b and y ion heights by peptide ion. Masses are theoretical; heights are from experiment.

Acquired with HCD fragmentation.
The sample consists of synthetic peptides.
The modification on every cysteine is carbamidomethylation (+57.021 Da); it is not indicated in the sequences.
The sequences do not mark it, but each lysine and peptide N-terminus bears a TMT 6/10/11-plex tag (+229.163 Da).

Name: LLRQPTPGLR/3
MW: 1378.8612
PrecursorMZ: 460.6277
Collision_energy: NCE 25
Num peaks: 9
175.119 57 y1
306.723 71 b3²⁺
370.753 43 b4²⁺
442.277 71 y4
469.803 29 b6²⁺
546.840 57 b8²⁺
603.382 100 b9²⁺
640.378 57 y6
768.436 29 y7

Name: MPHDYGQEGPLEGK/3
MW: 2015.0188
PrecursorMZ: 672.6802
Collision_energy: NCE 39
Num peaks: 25
298.165 22 b3²⁺
355.678 100 b4²⁺
361.211 37 b1
376.276 14 y1
386.742 9 y5²⁺
433.297 78 y2
437.210 21 b5²⁺
458.263 9 b2
465.721 37 b6²⁺
529.750 19 b7²⁺
562.340 59 y3
594.271 8 b8²⁺
595.322 16 b3
622.782 14 b9²⁺
675.424 21 y4
710.349 35 b4
711.359 10 y11²⁺
772.477 33 y5
829.498 36 y6
873.413 8 b5
930.434 14 b6
958.541 12 y7
1058.493 6 b7
1143.621 4 y9
1306.684 3 y10

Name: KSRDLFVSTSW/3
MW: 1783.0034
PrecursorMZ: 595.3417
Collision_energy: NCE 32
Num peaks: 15
205.097 86 y1
292.129 72 y2
393.177 3 y3
415.784 4 b3²⁺
473.298 37 b4²⁺
480.209 2 y4
529.840 9 b5²⁺
587.428 2 b1
603.374 58 b6²⁺
652.908 68 b7²⁺
696.424 100 b8²⁺
746.948 90 b9²⁺
790.464 90 b10²⁺
1205.741 2 b6
1304.809 1 b7

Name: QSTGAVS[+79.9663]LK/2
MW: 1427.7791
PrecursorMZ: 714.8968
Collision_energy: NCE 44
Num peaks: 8
358.229 100 b1
376.276 100 y1
445.261 47 b2
489.360 33 y2
546.308 26 b3
603.330 52 b4
674.367 59 b5
773.435 20 b6